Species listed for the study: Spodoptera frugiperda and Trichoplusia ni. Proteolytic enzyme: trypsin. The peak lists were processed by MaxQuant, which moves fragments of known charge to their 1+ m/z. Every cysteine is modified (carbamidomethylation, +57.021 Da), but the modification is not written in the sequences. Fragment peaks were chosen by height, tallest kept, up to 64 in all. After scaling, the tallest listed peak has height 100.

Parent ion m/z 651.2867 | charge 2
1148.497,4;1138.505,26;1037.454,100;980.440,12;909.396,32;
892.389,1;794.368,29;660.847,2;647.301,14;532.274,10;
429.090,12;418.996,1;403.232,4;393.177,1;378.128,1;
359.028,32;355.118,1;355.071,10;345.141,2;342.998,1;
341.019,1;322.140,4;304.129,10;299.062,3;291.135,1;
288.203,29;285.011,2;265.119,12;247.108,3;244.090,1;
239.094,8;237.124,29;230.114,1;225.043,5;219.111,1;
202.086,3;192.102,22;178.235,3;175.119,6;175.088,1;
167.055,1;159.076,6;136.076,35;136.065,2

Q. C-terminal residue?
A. R = arginine.

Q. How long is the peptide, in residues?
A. A total of 11 residues.

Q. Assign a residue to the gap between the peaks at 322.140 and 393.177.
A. Gap of 71.037 observed, consistent with residue mass 71.037 for alanine (A).

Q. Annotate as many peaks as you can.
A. 136.08 imm(Y), 159.08 internal TG, 175.12 y1, 230.11 internal TGA, 237.12 a2, 247.11 b2-H2O, 265.12 b2, 288.20 y2, 304.13 b3-H2O, 322.14 b3, 345.14 internal TGAD, 378.13 internal DFD, 393.18 b4, 403.23 y3, 532.27 y4, 647.30 y5, 794.37 y6, 909.40 y7, 980.44 y8, 1037.45 y9, 1138.51 y10

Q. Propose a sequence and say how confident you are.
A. YTGADFDEDLR (prob. 0.99)

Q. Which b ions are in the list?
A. b2, b3 and b4.

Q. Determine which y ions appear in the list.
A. y1, y2, y3, y4, y5, y6, y7, y8, y9 and y10.

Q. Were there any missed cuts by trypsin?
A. None.

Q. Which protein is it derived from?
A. Dynein heavy chain, cytoplasmic (LOC118274050, A0A9R0EEP0, Spodoptera frugiperda), residues 2976 to 2986; it is shared, with other genes numbering 2.